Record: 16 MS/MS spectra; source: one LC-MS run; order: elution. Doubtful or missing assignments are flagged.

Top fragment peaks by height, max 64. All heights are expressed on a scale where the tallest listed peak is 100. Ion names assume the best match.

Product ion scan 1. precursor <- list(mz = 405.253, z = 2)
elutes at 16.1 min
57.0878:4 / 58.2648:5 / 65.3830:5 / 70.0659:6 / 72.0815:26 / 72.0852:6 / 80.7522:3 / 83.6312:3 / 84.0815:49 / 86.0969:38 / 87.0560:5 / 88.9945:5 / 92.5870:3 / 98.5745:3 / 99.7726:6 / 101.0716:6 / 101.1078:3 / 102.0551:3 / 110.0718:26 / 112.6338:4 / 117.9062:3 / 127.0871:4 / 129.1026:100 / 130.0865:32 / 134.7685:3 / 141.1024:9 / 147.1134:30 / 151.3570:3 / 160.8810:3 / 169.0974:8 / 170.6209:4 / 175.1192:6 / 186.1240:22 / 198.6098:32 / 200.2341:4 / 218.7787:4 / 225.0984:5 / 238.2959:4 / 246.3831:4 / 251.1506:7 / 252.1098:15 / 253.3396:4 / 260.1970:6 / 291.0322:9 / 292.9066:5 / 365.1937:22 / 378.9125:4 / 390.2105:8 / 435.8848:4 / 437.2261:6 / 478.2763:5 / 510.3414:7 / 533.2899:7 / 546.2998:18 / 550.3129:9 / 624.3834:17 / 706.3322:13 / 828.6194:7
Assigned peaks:
y1 147.1134
y2 260.1970
y4 510.3414
y5 624.3834
b2 186.1240
b4 437.2261
b5 550.3129
y1-H2O 129.1026
y1-NH3 130.0865
b2-NH3 169.0974
int(NHL) 365.1937
int(NHLI) 478.2763
imm K-NH3 84.0815
imm L/I 86.0969
imm N 87.0560
imm K 101.1078
imm H 110.0718
Candidates, best first:
#1 GKNHLIK | 98%
Backbone bonds with an ion: 5 of 6
Neutral mass: 808.491 Da
Order not shown by the fragments: G1-K2

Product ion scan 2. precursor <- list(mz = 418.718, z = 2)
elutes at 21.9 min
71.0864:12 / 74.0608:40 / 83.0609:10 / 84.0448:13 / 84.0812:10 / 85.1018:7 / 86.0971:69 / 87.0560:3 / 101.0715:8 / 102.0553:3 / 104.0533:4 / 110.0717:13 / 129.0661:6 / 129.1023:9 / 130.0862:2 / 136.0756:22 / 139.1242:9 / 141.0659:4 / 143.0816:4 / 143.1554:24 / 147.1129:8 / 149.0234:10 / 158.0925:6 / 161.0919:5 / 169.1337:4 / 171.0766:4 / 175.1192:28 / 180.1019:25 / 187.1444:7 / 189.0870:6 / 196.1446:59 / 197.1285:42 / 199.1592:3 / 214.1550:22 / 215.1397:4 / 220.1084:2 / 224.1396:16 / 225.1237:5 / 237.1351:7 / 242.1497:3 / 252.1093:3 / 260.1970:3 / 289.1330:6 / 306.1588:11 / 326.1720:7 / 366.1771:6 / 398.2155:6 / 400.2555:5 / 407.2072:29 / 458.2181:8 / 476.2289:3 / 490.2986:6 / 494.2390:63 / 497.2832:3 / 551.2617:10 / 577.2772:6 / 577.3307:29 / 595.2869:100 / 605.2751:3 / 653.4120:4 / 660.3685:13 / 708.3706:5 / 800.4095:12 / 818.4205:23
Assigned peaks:
y1 175.1192
y2 306.1588
y3 407.2072
y4 494.2390
y5 595.2869
y6 708.3706
b2 242.1497
y1-NH3 158.0925
y2-NH3 289.1330
y4-H2O 476.2289
y5-H2O 577.2772
b2-H2O 224.1396
b2-NH3 225.1237
b3-NH3 326.1720
a1 101.0715
a2 214.1550
int(TS-CO) 161.0919
int(TS-H2O) 171.0766
int(LT-CO) 187.1444
int(TS) 189.0870
int(LT-H2O) 197.1285
int(LT) 215.1397
imm T 74.0608
imm Q-NH3 84.0448
imm L/I 86.0971
imm M 104.0533
Candidates, best first:
#1 QLTSTMR | 99%
Backbone bonds with an ion: 6 of 6
Protein's organism: Schistosoma mansoni
Neutral mass: 835.421 Da
Order not shown by the fragments: none

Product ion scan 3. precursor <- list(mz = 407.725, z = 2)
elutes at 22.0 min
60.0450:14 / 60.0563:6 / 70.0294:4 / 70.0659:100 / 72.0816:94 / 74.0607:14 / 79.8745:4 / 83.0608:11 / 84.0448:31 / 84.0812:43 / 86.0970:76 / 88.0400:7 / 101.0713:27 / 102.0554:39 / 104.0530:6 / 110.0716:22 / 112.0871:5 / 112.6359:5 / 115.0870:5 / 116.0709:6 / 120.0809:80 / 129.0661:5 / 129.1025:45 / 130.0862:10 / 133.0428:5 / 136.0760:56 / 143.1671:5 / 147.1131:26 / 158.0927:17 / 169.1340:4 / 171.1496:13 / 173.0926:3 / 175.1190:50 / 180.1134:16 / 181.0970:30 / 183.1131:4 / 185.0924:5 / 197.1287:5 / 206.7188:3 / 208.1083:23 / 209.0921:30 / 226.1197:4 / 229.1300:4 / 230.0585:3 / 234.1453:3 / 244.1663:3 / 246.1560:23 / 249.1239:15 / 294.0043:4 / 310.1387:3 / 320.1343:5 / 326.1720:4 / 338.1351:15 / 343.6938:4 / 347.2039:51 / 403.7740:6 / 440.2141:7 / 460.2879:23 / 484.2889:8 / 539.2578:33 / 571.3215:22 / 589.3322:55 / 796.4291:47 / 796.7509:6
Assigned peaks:
y1 175.1190
y2 246.1560
y3 347.2039
y4 460.2879
y5 589.3322
y6^2+ 343.6938
b2 226.1197
y1-NH3 158.0927
y2-NH3 229.1300
y5-H2O 571.3215
b2-H2O 208.1083
b2-NH3 209.0921
b3-NH3 338.1351
a1 101.0713
int(TA) 173.0926
imm P 70.0659
imm T 74.0607
imm E-H2O 84.0448
imm L/I 86.0970
imm E 102.0554
imm R-NH3 112.0871
Candidates, best first:
#1 QPELTAR | 99%
Backbone bonds with an ion: 6 of 6
Protein's organism: Schistosoma mansoni
Neutral mass: 813.435 Da
Order not shown by the fragments: none

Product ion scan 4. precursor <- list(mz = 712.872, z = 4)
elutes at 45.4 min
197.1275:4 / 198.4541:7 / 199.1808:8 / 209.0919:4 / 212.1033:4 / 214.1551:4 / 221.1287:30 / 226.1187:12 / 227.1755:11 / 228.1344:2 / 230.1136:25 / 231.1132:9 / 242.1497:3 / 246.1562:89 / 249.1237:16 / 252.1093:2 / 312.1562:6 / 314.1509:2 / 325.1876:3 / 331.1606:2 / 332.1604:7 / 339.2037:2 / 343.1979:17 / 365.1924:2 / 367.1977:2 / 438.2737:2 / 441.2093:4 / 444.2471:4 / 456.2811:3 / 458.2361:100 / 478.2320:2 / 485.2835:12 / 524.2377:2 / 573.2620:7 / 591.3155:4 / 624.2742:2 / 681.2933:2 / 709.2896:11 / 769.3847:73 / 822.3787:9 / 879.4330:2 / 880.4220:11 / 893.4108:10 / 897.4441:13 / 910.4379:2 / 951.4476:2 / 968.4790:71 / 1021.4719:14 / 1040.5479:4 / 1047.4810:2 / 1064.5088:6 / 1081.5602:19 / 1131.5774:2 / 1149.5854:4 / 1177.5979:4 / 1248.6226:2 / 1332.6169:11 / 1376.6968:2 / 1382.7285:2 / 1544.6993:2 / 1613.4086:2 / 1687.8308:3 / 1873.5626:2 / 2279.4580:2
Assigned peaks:
y2 246.1562
y4 458.2361
y5 573.2620
y7 769.3847
y8 897.4441
y9 968.4790
y10 1081.5602
b2 249.1237
b4 478.2320
b5 591.3155
b19^2+ 1040.5479
y4-NH3 441.2093
y8-H2O 879.4330
y8-NH3 880.4220
y9-NH3 951.4476
y22-NH3^2+ 1177.5979
b2-H2O 231.1132
b3-H2O 332.1604
a2 221.1287
int(PV) 197.1275
int(LI-CO) 199.1808
int(TQ-H2O) 212.1033
int(QL-CO) 214.1551
int(QP) 226.1187
int(LI) 227.1755
int(IN) 228.1344
int(TQ) 230.1136
int(QL) 242.1497
int(NH) 252.1093
int(PVD) 312.1562
int(QPV) 325.1876
int(TTQ) 331.1606
int(TQL) 343.1979
int(NHI) 365.1924
int(TTQL) 444.2471
int(TQLI) 456.2811
int(PVDPD) 524.2377
Candidates, best first:
#1 FTTQLIINKPTSGDNHIAQPVDPDAR | 90%
Backbone bonds with an ion: 10 of 25
Protein's organism: Schistosoma mansoni
Neutral mass: 2847.459 Da
Order not shown by the fragments: F1-T2, T3-Q4, I6-H16, P20-V21, P23-D24, A25-R26

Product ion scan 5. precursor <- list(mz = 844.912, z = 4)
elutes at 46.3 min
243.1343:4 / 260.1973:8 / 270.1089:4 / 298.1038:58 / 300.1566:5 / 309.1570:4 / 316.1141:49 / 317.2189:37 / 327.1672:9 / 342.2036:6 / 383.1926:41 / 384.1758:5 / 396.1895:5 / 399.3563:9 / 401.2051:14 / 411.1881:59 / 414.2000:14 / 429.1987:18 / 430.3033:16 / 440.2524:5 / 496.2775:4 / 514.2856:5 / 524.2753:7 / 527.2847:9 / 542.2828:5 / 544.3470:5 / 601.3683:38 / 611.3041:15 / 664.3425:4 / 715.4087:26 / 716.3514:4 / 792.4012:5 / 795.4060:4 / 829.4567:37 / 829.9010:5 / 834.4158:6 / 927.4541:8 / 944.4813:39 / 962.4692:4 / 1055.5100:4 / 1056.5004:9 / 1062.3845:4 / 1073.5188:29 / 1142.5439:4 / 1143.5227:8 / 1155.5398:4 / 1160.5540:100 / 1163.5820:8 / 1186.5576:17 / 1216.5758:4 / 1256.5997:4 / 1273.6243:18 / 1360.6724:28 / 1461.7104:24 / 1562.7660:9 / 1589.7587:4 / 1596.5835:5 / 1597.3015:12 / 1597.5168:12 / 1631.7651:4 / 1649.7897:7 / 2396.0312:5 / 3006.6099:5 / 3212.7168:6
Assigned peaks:
y2 260.1973
y3 317.2189
y4 430.3033
y5 544.3470
y6 601.3683
y7 715.4087
y8 829.4567
y9 944.4813
y10 1073.5188
y11 1160.5540
y13 1360.6724
y14 1461.7104
y15 1562.7660
y16 1649.7897
b3 316.1141
b4 429.1987
b5 542.2828
y9-NH3 927.4541
y10-H2O 1055.5100
y10-NH3 1056.5004
y11-H2O 1142.5439
y11-NH3 1143.5227
b3-H2O 298.1038
b4-H2O 411.1881
b5-H2O 524.2753
b6-H2O 611.3041
a4 401.2051
a5 514.2856
int(ADL) 300.1566
int(PTQ-H2O) 309.1570
int(PTQ) 327.1672
int(DLL) 342.2036
int(SPTQ) 414.2000
int(PTQI) 440.2524
Candidates, best first:
#1 EADLLSPTQIHQEQHSTTSLSEDNNGNIGLK | 99%
Backbone bonds with an ion: 17 of 30
Neutral mass: 3375.619 Da
Order not shown by the fragments: E1-D3, S6-H15, S19-L20, L30-K31

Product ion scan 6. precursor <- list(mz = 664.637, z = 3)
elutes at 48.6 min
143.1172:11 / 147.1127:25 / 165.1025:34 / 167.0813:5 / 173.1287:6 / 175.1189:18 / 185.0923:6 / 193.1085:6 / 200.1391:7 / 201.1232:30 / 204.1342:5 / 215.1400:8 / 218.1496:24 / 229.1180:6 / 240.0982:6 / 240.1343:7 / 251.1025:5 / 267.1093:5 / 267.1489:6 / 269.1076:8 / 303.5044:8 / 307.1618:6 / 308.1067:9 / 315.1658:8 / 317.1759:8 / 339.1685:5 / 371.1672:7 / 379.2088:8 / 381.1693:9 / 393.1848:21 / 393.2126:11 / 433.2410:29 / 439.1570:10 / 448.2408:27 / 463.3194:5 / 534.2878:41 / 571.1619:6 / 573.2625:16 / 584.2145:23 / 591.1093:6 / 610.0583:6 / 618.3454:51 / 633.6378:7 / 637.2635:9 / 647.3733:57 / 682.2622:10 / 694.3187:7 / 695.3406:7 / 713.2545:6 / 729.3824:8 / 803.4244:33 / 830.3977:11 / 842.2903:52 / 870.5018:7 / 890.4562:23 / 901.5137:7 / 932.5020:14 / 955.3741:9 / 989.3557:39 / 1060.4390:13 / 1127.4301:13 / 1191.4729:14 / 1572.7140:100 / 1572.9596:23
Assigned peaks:
y1 147.1127
y2 218.1496
y4 448.2408
y6 618.3454
y8 803.4244
y9 890.4562
b2 308.1067
b8 989.3557
y2-H2O 200.1391
y2-NH3 201.1232
y7-NH3 729.3824
y8-H2O^2+ 393.2126
int(GWH) 381.1693
int(HDAD) 439.1570
Candidates, best first:
#1 FC[+57.0215]GWHDADLSGQGITEAK | 90%
Backbone bonds with an ion: 8 of 17
Protein's organism: Schistosoma mansoni
Neutral mass: 1990.889 Da
Order not shown by the fragments: F1-C2, G3-D8, G11-Q12, G13-I14, T15-E16

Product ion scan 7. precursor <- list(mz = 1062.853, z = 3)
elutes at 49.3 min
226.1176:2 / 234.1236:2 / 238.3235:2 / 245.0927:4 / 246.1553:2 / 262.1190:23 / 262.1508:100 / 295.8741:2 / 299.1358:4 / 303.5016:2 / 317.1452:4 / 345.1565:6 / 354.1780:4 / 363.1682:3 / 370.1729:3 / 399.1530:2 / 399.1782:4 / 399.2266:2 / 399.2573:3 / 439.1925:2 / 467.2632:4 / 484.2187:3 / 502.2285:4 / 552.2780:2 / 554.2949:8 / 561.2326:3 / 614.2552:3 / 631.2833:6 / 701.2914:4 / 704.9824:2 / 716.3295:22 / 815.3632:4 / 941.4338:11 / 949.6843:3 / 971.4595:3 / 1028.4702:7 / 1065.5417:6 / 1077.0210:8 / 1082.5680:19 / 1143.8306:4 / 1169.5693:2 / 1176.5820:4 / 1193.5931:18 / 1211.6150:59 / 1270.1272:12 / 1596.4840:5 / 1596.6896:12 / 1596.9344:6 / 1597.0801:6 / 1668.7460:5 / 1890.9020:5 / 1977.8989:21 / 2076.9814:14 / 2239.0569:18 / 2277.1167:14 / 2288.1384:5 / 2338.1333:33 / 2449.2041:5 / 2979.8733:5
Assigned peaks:
y2 262.1508
y6 716.3295
y9 1082.5680
y10 1211.6150
y20 2239.0569
y21 2338.1333
y21^2+ 1169.5693
b2 262.1190
b3 363.1682
y9-NH3 1065.5417
y10-H2O 1193.5931
y15-NH3 1668.7460
b2-NH3 245.0927
b3-H2O 345.1565
b5-NH3 561.2326
b6-H2O 631.2833
a2 234.1236
int(PQ) 226.1176
int(TNT-H2O) 299.1358
int(TNT) 317.1452
int(PQQ) 354.1780
int(PQQI) 467.2632
int(PQQIS) 554.2949
Candidates, best first:
#1 FNTNTASIVSPQQISSNADEPLRPQNDSR | 90%
Backbone bonds with an ion: 8 of 28
Protein's organism: Schistosoma mansoni
Neutral mass: 3185.537 Da
Order not shown by the fragments: F1-N2, N4-I8, S10-D19, P21-R23, P24-D27, S28-R29

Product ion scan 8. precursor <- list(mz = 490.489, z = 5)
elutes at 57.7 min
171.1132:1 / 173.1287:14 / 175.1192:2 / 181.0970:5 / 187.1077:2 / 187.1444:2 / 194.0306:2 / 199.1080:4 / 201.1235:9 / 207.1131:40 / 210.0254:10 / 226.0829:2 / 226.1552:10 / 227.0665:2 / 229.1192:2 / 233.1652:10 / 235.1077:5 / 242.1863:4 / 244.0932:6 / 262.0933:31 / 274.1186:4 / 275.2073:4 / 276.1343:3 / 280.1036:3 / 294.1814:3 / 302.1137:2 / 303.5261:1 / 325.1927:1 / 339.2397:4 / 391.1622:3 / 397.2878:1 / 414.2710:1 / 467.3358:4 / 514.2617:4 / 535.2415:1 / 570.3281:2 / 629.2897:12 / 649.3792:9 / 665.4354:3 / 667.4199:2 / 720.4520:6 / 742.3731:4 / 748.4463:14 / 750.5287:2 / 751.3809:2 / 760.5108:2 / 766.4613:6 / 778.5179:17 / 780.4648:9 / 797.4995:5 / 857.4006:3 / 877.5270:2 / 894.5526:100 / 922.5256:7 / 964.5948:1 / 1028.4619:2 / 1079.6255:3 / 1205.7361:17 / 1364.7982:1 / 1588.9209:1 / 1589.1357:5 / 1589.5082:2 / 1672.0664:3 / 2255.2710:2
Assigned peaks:
y4 414.2710
y8 797.4995
y9 894.5526
y12 1205.7361
y13^2+ 667.4199
y16 1672.0664
b2 201.1235
y9-NH3 877.5270
a2 173.1287
int(PKI) 339.2397
int(FQD) 391.1622
int(PKIK) 467.3358
int(PKIKPT) 665.4354
Candidates, best first:
#1 ISFQDWPKIKPTIPGGRLPAVK | 90%
Backbone bonds with an ion: 7 of 21
Neutral mass: 2447.409 Da
Order not shown by the fragments: I1-S2, F3-W6, P7-I9, P11-I13, G15-L18, P19-K22

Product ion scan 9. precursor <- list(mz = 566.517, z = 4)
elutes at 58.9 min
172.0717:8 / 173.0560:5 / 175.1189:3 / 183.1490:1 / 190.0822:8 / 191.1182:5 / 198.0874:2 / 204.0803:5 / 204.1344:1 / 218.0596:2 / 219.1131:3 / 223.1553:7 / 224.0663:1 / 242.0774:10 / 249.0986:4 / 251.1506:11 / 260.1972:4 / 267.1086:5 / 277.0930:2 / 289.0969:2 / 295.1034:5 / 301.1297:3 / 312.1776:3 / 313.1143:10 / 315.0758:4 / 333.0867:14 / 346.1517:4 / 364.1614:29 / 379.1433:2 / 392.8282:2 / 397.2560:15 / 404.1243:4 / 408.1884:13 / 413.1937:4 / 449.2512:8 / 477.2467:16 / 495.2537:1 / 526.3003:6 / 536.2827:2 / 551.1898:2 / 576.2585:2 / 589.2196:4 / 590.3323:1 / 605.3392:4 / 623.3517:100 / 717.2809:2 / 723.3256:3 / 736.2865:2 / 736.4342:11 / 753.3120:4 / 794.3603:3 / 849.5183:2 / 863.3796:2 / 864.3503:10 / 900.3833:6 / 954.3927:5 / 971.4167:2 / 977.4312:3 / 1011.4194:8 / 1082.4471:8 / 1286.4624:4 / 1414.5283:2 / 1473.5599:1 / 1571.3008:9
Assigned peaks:
y2 260.1972
y3 397.2560
y4 526.3003
y5 623.3517
y5^2+ 312.1776
y6 736.4342
y7 849.5183
b2 173.0560
b3 333.0867
b4 404.1243
b5 551.1898
b10 1286.4624
b11 1414.5283
y5-H2O 605.3392
b3-H2O 315.0758
int(AF-CO) 191.1182
int(GC[+57.0215]) 218.0596
int(AF) 219.1131
int(HI-CO) 223.1553
int(EH-H2O) 249.0986
int(HI) 251.1506
int(EH) 267.1086
int(C[+57.0215]Q) 289.0969
int(HY) 301.1297
int(PEH-H2O) 346.1517
int(PEH) 364.1614
int(C[+57.0215]AF) 379.1433
int(FQH) 413.1937
int(LPEH) 477.2467
int(FQHY) 576.2585
int(QHYC[+57.0215]) 589.2196
Candidates, best first:
#1 DGC[+57.0215]AFFQHYC[+57.0215]QLLPEHIK | 99%
Backbone bonds with an ion: 11 of 17
Protein's organism: Schistosoma mansoni
Neutral mass: 2262.039 Da
Order not shown by the fragments: D1-G2, F6-C10, I17-K18

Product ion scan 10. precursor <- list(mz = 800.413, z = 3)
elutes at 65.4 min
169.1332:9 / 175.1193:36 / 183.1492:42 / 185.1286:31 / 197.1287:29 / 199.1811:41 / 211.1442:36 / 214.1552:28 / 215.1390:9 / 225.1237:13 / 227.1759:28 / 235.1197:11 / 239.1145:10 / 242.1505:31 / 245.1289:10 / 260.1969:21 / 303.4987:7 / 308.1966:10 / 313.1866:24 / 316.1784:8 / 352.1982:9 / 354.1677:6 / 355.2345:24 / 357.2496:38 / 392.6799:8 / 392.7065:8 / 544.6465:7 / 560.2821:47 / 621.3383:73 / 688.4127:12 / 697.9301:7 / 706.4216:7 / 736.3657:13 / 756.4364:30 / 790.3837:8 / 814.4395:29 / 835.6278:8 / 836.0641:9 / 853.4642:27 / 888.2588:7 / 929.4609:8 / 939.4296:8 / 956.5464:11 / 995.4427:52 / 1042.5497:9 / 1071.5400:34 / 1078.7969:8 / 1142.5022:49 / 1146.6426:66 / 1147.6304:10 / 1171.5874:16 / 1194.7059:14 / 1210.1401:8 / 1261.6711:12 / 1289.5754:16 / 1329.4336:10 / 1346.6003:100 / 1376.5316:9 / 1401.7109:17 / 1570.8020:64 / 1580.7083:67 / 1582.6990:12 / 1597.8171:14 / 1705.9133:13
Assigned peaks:
y1 175.1193
y5 621.3383
y6 736.3657
y9 995.4427
y10 1142.5022
y11 1289.5754
y12 1346.6003
y14 1580.7083
b2 227.1759
b3 355.2345
b6 706.4216
b6-H2O 688.4127
a2 199.1811
int(LHT) 352.1982
Candidates, best first:
#1 LLQLHTIPHGFFGSDDGFIER | 99%
Backbone bonds with an ion: 11 of 20
Protein's organism: Schistosoma mansoni
Neutral mass: 2398.217 Da
Order not shown by the fragments: L4-T6, P8-H9, G13-D15, G17-E20

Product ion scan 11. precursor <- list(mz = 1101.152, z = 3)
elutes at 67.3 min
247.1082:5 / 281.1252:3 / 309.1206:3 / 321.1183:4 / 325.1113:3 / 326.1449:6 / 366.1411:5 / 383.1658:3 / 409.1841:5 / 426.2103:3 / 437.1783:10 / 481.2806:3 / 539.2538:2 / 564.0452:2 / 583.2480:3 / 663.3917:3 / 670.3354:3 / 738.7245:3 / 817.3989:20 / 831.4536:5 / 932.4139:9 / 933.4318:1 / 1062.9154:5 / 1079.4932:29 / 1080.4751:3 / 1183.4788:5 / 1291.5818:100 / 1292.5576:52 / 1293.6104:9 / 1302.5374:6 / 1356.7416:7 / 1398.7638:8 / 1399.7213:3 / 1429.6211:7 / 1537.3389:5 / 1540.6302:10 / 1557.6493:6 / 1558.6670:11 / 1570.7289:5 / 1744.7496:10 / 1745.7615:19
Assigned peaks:
y5 670.3354
y6 817.3989
y7 932.4139
y8 1079.4932
y10 1291.5818
y16 1744.7496
b12 1429.6211
b13 1557.6493
y4-NH3 539.2538
b10-NH3 1183.4788
b13-NH3 1540.6302
int(PGGN) 326.1449
int(PGGNG) 383.1658
y16 13C 1745.7615
Candidates, best first:
#1 QYDSVGHSYYTQQPGGNGAPDFDFNSFFR | 90%
Backbone bonds with an ion: 7 of 28
Protein's organism: Schistosoma mansoni
Neutral mass: 3300.434 Da
Order not shown by the fragments: Q1-Q12, P14-A19, P20-D21, N25-R29

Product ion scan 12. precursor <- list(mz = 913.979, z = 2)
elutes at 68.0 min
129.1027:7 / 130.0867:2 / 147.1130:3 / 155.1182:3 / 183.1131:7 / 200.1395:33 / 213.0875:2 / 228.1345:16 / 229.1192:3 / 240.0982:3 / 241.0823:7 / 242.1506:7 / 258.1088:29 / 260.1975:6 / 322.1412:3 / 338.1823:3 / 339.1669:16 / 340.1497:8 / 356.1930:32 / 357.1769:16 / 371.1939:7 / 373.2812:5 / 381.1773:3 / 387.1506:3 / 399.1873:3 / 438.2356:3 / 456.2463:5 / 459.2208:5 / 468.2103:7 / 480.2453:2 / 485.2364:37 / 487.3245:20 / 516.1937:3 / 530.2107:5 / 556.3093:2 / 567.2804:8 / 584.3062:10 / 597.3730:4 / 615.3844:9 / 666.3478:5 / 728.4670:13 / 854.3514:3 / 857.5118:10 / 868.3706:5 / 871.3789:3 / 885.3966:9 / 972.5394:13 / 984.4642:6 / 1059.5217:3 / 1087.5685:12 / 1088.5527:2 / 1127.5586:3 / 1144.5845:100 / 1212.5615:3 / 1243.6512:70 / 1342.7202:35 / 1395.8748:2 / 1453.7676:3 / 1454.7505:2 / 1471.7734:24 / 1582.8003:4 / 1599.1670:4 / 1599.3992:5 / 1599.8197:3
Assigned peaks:
y1 147.1130
y2 260.1975
y3 373.2812
y4 487.3245
y5 615.3844
y6 728.4670
y7 857.5118
y8 972.5394
y9 1087.5685
y10 1144.5845
y11 1243.6512
y12 1342.7202
y13 1471.7734
y14 1599.8197
b2 228.1345
b3 356.1930
b4 485.2364
b5 584.3062
b11 1212.5615
y1-H2O 129.1027
y1-NH3 130.0867
y10-NH3 1127.5586
y13-H2O 1453.7676
y13-NH3 1454.7505
y14-NH3 1582.8003
b3-H2O 338.1823
b3-NH3 339.1669
b4-NH3 468.2103
b5-NH3 567.2804
b6-NH3 666.3478
a2 200.1395
a5 556.3093
int(EV) 229.1192
int(QE-H2O) 240.0982
int(LQ) 242.1506
int(QE) 258.1088
int(QEV) 357.1769
int(LQE) 371.1939
int(VGDD) 387.1506
int(QEVV) 456.2463
Candidates, best first:
#1 NLQEVVGDDELQNLLK | 99%
Backbone bonds with an ion: 14 of 15
Protein's organism: Schistosoma mansoni
Neutral mass: 1825.943 Da
Order not shown by the fragments: N1-L2

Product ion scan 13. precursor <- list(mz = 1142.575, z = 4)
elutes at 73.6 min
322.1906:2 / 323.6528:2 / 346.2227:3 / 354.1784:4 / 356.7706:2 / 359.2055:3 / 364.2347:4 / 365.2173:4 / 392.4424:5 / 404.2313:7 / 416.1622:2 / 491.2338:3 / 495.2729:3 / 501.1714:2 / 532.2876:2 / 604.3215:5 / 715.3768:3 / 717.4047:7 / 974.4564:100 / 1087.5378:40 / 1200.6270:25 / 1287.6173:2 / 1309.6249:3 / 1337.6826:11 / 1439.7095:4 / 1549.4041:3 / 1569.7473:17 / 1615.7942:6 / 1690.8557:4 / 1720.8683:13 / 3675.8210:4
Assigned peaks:
y3 404.2313
y4 532.2876
y8 974.4564
y9 1087.5378
y10 1200.6270
y11 1337.6826
y15 1690.8557
b29^2+ 1615.7942
int(PNAA) 354.1784
int(HLI) 364.2347
int(PNAAH) 491.2338
int(PNAAHL) 604.3215
Candidates, best first:
#1 APAFTEAEEEREITSERPEVVVFFIPNAAHLIPSEEQWAK | 60%
Neutral mass: 4566.271 Da

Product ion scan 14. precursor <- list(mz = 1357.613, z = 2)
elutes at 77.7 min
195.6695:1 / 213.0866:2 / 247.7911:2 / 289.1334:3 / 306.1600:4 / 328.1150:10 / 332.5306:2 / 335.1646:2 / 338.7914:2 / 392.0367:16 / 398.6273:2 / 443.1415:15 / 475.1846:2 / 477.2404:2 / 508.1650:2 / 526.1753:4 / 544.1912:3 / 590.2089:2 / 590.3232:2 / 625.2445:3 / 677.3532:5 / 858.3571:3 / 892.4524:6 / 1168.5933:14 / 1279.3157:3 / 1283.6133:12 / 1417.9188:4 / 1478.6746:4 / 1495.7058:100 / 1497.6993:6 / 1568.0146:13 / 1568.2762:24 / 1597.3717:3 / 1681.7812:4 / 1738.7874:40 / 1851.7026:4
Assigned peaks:
y4 477.2404
y5 590.3232
y6 677.3532
y8 892.4524
y10 1168.5933
y11 1283.6133
y13 1495.7058
y14 1681.7812
y15 1738.7874
y13-NH3 1478.6746
a2 306.1600
int(PD) 213.0866
int(PDD) 328.1150
int(PDDD) 443.1415
int(FPDD) 475.1846
int(PDDDT) 544.1912
Candidates, best first:
#1 WFPDDDTVGWPDDYLTNSLSSQR | 90%
Backbone bonds with an ion: 9 of 22
Protein's organism: Schistosoma mansoni
Neutral mass: 2713.211 Da
Order not shown by the fragments: W1-V8, P11-D12, Y14-L15, T16-N17, S20-R23

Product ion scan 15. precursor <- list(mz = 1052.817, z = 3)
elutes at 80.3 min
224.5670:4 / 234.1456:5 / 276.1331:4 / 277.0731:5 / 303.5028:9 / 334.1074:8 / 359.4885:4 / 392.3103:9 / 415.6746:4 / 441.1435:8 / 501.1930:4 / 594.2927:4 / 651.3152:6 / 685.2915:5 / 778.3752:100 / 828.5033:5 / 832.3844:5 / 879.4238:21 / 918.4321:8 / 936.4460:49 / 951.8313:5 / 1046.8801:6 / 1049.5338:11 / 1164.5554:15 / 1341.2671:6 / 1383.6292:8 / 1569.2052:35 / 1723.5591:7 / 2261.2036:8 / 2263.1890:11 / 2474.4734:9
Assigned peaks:
y2 234.1456
y5 594.2927
y7 778.3752
y8 879.4238
y9 936.4460
y10 1049.5338
y11 1164.5554
b7 832.3844
y9-H2O 918.4321
b6-H2O 651.3152
int(SMD) 334.1074
Candidates, best first:
#1 LFTGYSYVMGGGVDDLVSMDLGTPSSC[+57.0215]LSK | 90%
Backbone bonds with an ion: 8 of 29
Protein's organism: Schistosoma mansoni
Neutral mass: 3155.429 Da
Order not shown by the fragments: L1-Y7, V8-M19, P24-S25, S26-L28, S29-K30

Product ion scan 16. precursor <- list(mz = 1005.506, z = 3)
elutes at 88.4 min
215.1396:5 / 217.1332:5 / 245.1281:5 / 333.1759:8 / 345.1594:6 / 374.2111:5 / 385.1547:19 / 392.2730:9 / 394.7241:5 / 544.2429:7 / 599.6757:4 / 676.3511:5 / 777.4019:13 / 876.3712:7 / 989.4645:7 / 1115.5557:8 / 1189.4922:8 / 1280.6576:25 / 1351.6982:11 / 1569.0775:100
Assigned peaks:
y3 333.1759
y6 676.3511
y7 777.4019
y11 1280.6576
y12 1351.6982
b8 876.3712
b9 989.4645
b3-H2O 385.1547
a2 215.1396
int(C[+57.0215]LA) 345.1594
Candidates, best first:
#1 EIC[+57.0215]LASDSLPFTDTLAYLNLTTLEGEK | 90%
Backbone bonds with an ion: 7 of 26
Protein's organism: Schistosoma mansoni
Neutral mass: 3013.496 Da
Order not shown by the fragments: E1-S8, P10-L15, Y17-L20, T22-E24, G25-K27

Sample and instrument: The sample under study is from Schistosoma mansoni. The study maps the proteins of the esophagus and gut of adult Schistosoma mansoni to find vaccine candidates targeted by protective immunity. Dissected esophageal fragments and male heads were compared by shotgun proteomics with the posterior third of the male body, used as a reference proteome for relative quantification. Cleaved with trypsin.